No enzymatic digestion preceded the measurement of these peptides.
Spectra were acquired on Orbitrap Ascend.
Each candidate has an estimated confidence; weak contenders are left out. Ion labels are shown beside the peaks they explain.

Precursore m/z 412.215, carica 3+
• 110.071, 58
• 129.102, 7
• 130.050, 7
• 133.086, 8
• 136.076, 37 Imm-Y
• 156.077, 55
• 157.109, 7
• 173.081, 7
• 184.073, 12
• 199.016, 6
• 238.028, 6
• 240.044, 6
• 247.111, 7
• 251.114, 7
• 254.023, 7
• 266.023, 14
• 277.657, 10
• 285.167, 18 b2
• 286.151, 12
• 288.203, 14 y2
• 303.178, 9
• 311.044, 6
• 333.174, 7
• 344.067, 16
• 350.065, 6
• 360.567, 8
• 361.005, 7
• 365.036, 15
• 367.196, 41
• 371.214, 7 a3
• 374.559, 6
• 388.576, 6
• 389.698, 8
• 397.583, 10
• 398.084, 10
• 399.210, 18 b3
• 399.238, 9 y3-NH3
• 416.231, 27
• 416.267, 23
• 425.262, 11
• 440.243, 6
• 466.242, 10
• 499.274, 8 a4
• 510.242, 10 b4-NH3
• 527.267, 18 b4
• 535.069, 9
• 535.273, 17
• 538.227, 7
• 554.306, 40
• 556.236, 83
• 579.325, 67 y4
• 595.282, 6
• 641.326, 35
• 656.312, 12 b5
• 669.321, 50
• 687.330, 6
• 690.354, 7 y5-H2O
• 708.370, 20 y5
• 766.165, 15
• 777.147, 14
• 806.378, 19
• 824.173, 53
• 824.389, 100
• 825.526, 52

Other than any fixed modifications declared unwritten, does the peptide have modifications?
No, there is none to report.

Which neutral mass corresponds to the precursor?
M = (m/z − 1.00728) × 3 = 1233.623 Da.

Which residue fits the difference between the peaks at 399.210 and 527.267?
Measured gap 128.057 versus residue mass 128.059: a match to glutamine (Q).

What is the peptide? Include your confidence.
RQNQEYQRL - almost certain, 99%